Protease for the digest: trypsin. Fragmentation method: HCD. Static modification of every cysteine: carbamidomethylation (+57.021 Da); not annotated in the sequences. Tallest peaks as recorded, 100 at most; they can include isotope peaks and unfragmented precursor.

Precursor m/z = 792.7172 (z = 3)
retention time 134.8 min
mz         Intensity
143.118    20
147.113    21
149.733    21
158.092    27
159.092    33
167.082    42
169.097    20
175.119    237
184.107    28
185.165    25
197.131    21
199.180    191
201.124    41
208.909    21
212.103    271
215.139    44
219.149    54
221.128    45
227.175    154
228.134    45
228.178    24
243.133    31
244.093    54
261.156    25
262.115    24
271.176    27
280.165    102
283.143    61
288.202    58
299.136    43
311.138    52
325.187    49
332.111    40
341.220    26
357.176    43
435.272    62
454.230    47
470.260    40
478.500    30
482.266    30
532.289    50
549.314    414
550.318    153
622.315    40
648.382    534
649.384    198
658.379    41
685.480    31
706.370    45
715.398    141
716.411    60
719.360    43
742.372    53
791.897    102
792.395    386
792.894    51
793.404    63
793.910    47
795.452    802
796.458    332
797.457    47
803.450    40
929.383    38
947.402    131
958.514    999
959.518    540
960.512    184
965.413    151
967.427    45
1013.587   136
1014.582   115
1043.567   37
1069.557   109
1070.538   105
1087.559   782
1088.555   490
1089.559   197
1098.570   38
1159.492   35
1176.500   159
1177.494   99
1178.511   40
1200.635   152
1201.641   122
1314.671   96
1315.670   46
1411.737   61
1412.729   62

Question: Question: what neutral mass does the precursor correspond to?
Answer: 2375.130 Da, found by subtracting 1.00728 from the m/z and multiplying the difference by 3.

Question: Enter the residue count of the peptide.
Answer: A total of 19 residues.

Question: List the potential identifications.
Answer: ILNECTM(ox)SPNIEYFVNFIR (prob. 99%)

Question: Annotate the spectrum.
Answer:
y1 175.119
y2 288.202
y3 435.272
y4 549.314
y5 648.382
y6 795.452
y7 958.514
y8 1087.559
y9 1200.635
y10 1314.671
y11 1411.737
y11(2+) 706.370
b2 227.175
b3 341.220
b4 470.260
b8 965.413
b10 1176.500
y1-NH3 158.092
y2-NH3 271.176
y4-NH3 532.289
y8-H2O 1069.557
y8-NH3 1070.538
b8-H2O 947.402
a2 199.180
int. PN-CO 184.107
int. PN 212.103
int. IE-CO 215.139
int. LN 228.134
int. IE 243.133
int. NE 244.093
int. YF-CO 283.143
int. SPN 299.136
int. YF 311.138
int. PNI 325.187
int. LNE 357.176
int. PNIE 454.230
b2 M+1 228.178
y4 M+1 550.318
y5 M+1 649.384
y6 M+1 796.458
y6 M+2 797.457
y7 M+1 959.518
y8 M+1 1088.555
y8 M+2 1089.559
b10 M+1 1177.494
y9 M+1 1201.641
y10 M+1 1315.670
y11 M+1 1412.729

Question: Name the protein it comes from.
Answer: Acyl-[acyl-carrier-protein]--UDP-N-acetylglucosamine O-acyltransferase (B9G79_11360, A0A1Z3N9H5, Bdellovibrio bacteriovorus), residues 237 to 255.

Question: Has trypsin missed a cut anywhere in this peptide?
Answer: Zero.

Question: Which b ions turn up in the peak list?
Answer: b2, b3, b4, b8 and b10.

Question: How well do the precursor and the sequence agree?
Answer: The error is +0.3 ppm relative to the theoretical m/z of 792.7169.